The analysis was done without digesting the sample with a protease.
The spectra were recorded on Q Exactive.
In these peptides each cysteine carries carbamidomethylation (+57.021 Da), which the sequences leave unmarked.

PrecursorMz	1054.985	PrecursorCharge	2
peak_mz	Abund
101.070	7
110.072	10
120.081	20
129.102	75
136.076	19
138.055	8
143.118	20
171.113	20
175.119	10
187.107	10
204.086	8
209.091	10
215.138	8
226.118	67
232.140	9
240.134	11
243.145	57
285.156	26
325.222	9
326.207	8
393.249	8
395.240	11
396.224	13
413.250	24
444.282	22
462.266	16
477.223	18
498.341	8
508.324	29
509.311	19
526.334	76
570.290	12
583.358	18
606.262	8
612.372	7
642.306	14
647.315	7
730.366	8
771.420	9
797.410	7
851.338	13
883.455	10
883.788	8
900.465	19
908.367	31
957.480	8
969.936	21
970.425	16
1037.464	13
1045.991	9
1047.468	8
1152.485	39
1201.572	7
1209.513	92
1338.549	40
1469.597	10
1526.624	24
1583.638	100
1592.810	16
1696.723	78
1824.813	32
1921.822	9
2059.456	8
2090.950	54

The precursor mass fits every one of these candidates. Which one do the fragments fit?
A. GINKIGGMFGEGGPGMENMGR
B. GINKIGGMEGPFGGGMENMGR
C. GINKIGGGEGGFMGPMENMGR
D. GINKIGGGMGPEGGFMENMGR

(B)
The number of matched b and y ions is 17 for A, 22 for B, 16 for C and 15 for D.

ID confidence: high, 99%
Marked peaks: 175.119 is y_1, 232.140 is y_2, 477.223 is y_4, 606.262 is y_5, 908.367 is y_9, 1152.485 is y_11, 1209.513 is y_12, 1338.549 is y_13, 1469.597 is y_14, 1526.624 is y_15, 1583.638 is y_16, 1696.723 is y_17, 1824.813 is y_18, 969.936 is y_19++, 171.113 is b_2, 285.156 is b_3, 413.250 is b_4, 526.334 is b_5, 583.358 is b_6, 771.420 is b_8, 900.465 is b_9, 957.480 is b_10, 1921.822 is y_19-NH3, 395.240 is b_4-H2O, 396.224 is b_4-NH3, 508.324 is b_5-H2O, 509.311 is b_5-NH3, 143.118 is a_2, 498.341 is a_5, 1045.991 is precursor-H2O++, 243.145 is internal NK, 120.081 is Imm-F